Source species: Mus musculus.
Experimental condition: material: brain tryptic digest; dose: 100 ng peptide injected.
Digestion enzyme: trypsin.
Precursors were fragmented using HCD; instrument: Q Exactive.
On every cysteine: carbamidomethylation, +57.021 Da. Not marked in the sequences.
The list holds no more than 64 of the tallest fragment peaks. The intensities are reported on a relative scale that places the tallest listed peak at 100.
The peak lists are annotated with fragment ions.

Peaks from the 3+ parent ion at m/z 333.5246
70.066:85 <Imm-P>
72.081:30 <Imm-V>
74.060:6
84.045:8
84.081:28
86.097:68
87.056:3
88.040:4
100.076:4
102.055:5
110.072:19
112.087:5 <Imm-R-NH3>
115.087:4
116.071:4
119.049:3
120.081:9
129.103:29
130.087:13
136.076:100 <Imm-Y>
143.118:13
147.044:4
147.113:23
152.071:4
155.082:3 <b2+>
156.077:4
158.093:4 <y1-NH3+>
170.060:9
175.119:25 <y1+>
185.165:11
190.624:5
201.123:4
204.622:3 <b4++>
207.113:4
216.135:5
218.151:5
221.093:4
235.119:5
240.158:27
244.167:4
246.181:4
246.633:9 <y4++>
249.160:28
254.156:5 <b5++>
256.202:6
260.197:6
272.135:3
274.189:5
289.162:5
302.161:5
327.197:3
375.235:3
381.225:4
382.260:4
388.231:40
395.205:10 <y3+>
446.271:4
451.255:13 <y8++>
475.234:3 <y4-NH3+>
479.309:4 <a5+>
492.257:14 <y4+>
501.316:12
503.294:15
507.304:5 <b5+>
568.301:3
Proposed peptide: PGRPVPGYR (confidence 85%); alternatively anything else (confidence 15%)
Monoisotopic mass: 997.5457 Da
Error: +6.2 ppm
Cleavages seen: 6 of 8
Precursor neutral mass: 997.552 Da